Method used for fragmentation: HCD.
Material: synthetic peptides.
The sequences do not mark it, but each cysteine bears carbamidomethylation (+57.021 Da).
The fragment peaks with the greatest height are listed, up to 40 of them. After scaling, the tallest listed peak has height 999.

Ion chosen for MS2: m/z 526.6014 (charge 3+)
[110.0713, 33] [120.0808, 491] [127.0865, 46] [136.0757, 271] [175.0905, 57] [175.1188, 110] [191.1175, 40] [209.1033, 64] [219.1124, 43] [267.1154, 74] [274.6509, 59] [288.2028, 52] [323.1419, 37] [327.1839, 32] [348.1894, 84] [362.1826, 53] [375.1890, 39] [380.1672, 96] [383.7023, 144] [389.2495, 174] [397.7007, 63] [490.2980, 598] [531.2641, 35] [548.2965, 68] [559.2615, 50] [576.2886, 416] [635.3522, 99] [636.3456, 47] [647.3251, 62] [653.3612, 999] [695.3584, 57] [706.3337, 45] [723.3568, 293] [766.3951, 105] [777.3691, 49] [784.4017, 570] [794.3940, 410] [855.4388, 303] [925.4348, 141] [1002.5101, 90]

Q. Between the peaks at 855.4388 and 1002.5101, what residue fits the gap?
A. That is a gap of 147.0713, so it matches phenylalanine (F) (residue mass 147.0684).

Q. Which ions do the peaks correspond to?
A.
175.1188: y1 +R
288.2028: y2 +L
389.2495: y3 +T
490.2980: y4 +T
653.3612: y5 +Y
327.1839: y5++
784.4017: y6 +M
855.4388: y7 +A
1002.5101: y8 +F
209.1033: b2 +AH
380.1672: b4 +NG
576.2886: b6 +PV
723.3568: b7 +F
362.1826: b7++
794.3940: b8 +A
397.7007: b8++
925.4348: b9 +M
635.3522: y5-H2O
766.3951: y6-H2O
383.7023: y6-H2O++
559.2615: b6-NH3
706.3337: b7-NH3
777.3691: b8-NH3
548.2965: a6
695.3584: a7
191.1175: int. FA-CO
219.1124: int. FA
110.0713: imm. H
120.0808: imm. F
136.0757: imm. Y

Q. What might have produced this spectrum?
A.
- AHNGPVFAMYTTLR (prob. 99%)

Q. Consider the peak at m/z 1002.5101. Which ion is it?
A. m/z 1002.5101, ion y8, the last 8 residues (FAMYTTLR), charge 1+.